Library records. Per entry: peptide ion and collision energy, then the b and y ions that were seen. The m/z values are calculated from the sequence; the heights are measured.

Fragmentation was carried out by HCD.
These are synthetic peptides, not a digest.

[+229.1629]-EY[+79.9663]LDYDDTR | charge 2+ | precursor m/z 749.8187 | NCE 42
{175.119, 22} [y1]
{276.167, 100} [y2]
{359.213, 17} [b1]
{391.194, 12} [y3]
{506.221, 2} [y4]
{602.242, 10} [b2]
{669.284, 12} [y5]
{715.327, 4} [b3]
{784.311, 1} [y6]
{830.353, 18} [b4]
{897.395, 1} [y7]
{993.417, 1} [b5]
{1108.444, 4} [b6]
{1223.471, 3} [b7]

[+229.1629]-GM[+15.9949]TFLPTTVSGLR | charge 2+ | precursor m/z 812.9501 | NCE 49
{175.119, 100} [y1]
{287.192, 59} [b1]
{288.203, 10} [y2]
{345.224, 20} [y3]
{432.257, 15} [y4]
{434.227, 10} [b2]
{472.282, 8} [y9^2]
{531.325, 18} [y5]
{535.275, 12} [b3]
{632.373, 13} [y6]
{682.343, 14} [b4]
{733.420, 2} [y7]
{795.427, 9} [b5]
{830.473, 21} [y8]
{943.557, 5} [y9]
{1090.625, 27} [y10]
{1191.673, 5} [y11]

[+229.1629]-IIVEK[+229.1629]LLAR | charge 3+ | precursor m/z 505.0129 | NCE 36
{175.119, 85} [y1]
{246.156, 7} [y2]
{343.254, 31} [b1]
{359.240, 4} [y3]
{415.295, 26} [y5^2]
{456.338, 21} [b2]
{472.324, 6} [y4]
{479.816, 9} [y6^2]
{521.357, 89} [b5^2]
{529.350, 18} [y7^2]
{555.407, 15} [b3]
{577.899, 100} [b6^2]
{585.892, 79} [y8^2]
{634.441, 77} [b7^2]
{669.960, 68} [b8^2]
{684.449, 15} [b4]
{829.582, 4} [y5]
{958.625, 6} [y6]
{1057.693, 6} [y7]
{1154.791, 2} [b6]
{1170.777, 4} [y8]

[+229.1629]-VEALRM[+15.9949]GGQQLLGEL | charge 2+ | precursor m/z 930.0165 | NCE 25
{318.166, 2} [y3]
{329.239, 12} [b1]
{431.250, 4} [y4]
{458.281, 9} [b2]
{529.318, 4} [b3]
{544.334, 4} [y5]
{594.324, 1} [b9^2]
{642.402, 5} [b4]
{658.353, 10} [b10^2]
{672.393, 2} [y6]
{714.895, 37} [b11^2]
{771.437, 92} [b12^2]
{798.503, 5} [b5]
{799.948, 22} [b13^2]
{864.469, 100} [b14^2]
{914.494, 1} [y9]
{945.539, 1} [b6]
{1061.530, 2} [y10]
{1187.640, 2} [b9]
{1217.631, 2} [y11]
{1315.699, 2} [b10]
{1330.715, 1} [y12]
{1401.752, 5} [y13]
{1428.783, 3} [b11]
{1530.794, 4} [y14]

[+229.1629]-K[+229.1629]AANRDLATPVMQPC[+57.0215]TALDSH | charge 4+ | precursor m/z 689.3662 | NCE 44
{156.077, 100} [y1]
{243.109, 47} [y2]
{294.218, 3} [b1^2]
{329.736, 1} [b2^2]
{358.136, 23} [y3]
{365.255, 3} [b3^2]
{372.229, 20} [b6^3]
{402.171, 2} [y7^2]
{409.924, 4} [b7^3]
{422.276, 2} [b4^2]
{433.603, 8} [b8^3]
{450.698, 3} [y8^2]
{467.286, 19} [b9^3]
{471.220, 14} [y4]
{499.637, 18} [b10^3]
{500.327, 6} [b5^2]
{532.659, 10} [b11^3]
{542.257, 8} [y5]
{557.840, 32} [b6^2]
{576.339, 2} [b12^3]
{587.428, 6} [b1]
{614.382, 11} [b7^2]
{619.026, 1} [b13^3]
{643.305, 7} [y6]
{649.901, 21} [b8^2]
{658.465, 1} [b2]
{700.425, 36} [b9^2]
{748.951, 11} [b10^2]
{798.485, 23} [b11^2]
{803.335, 4} [y7]
{843.545, 1} [b4]
{864.006, 7} [b12^2]
{900.388, 8} [y8]
{928.035, 2} [b13^2]
{1114.673, 1} [b6]
{1399.842, 2} [b9]

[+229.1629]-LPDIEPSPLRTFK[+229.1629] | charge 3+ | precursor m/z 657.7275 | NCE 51
{343.254, 69} [b1]
{376.276, 32} [y1]
{440.307, 4} [b2]
{495.819, 3} [y6^2]
{523.344, 25} [y2]
{555.334, 100} [b3]
{587.861, 9} [y8^2]
{624.392, 34} [y3]
{652.382, 2} [y9^2]
{668.418, 16} [b4]
{708.924, 1} [y10^2]
{780.493, 1} [y4]
{797.461, 18} [b5]
{798.453, 7} [b12^2]
{894.513, 2} [b6]
{981.545, 3} [b7]
{990.630, 3} [y6]
{1077.662, 2} [y7]
{1078.598, 3} [b8]
{1174.715, 11} [y8]
{1303.757, 2} [y9]